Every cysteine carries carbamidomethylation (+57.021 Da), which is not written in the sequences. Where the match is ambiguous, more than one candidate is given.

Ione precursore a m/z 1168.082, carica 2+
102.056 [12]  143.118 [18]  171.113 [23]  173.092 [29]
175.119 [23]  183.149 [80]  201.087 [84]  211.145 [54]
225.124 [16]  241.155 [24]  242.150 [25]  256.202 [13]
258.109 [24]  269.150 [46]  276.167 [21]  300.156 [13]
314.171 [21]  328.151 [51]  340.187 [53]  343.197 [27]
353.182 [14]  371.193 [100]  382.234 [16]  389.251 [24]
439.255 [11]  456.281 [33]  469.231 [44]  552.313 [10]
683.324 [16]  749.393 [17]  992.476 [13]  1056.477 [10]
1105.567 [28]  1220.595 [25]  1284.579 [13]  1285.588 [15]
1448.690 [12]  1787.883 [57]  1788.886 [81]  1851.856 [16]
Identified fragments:
175.119	y1+ +R
276.167	y2+ +T
389.251	y3+ +L
552.313	y4+ +Y
1056.477	y8+
1284.579	y10+ +DL
201.087	b2+ +AE
314.171	b3+ +L
371.193	b4+ +G
749.393	y6-CH4SO+
992.476	y8-CH4SO+
1105.567	y9-CH4SO+
1220.595	y10-CH4SO+
683.324	y11-H2O++
1787.883	y15-CH4SO+
353.182	b4-H2O+
173.092	a2+
343.197	a4+
300.156	int(ELG)
340.187	int(PLE)
469.231	int(PLEE)
102.056	imm E
1285.588	y10+ isotope
1788.886	y15-CH4SO+ isotope
Rank 1: AELGIPLEEVDLNEM[Oxidation]NYLTR
Confidence: 99%
Monoisotopic mass: 2334.1413 Da; Protein match: Isopentenyl-diphosphate Delta-isomerase 1 (Idi1, O35760); Position in protein: 114-133; Neutral mass: 2334.149 Da; Residues whose order the peaks leave open: A1-E2, I5-V10, D11-L12, N13-N16

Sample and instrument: The sample under study is from Rattus norvegicus. Conditions of this sample: method: nanoLC-MS/MS, data-dependent acquisition, label-free. The enzyme used for digestion was trypsin.